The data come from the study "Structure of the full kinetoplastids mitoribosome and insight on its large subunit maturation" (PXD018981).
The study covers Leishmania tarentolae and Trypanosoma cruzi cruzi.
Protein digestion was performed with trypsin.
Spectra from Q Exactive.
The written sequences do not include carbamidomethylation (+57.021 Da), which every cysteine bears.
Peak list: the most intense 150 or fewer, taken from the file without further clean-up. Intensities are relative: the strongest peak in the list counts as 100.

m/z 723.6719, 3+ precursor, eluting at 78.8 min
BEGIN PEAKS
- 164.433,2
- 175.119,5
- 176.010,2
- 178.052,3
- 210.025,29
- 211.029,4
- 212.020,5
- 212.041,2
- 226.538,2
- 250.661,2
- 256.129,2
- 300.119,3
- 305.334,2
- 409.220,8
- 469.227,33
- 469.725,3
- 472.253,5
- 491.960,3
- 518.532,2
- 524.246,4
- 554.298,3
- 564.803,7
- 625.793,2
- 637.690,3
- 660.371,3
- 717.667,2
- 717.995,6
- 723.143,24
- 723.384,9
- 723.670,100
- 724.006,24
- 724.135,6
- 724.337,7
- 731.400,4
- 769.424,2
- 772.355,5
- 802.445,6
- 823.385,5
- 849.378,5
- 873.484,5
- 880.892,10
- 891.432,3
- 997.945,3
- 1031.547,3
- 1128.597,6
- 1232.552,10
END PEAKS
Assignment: RSLDENGFPTDARADDYAR
Certainty: fairly confident
Chemical formula: C90H137N29O34 | Precursor mass error: +2.6 ppm | Share of listed intensity explained: 62% | Backbone bonds with an ion: 7 of 18 | Measured neutral mass: 2167.994 Da
Assigned peaks: y(1) (175.119) | y(3) (409.220) | y(4) (524.246) | y(8)²⁺ (469.227) | y(11)²⁺ (625.793) | y(15)²⁺ (849.378) | b(4) (472.253) | b(7) (772.355) | b(11) (1232.552) | b(15)²⁺ (823.385) | b(16)²⁺ (880.892) | b(18)²⁺ (997.945) | prec-H2O³⁺ (717.667) | prec-NH3³⁺ (717.995) | prec³⁺ (723.670) | y(8)²⁺+i (469.725) | prec³⁺+i (724.006) | prec³⁺+2i (724.337)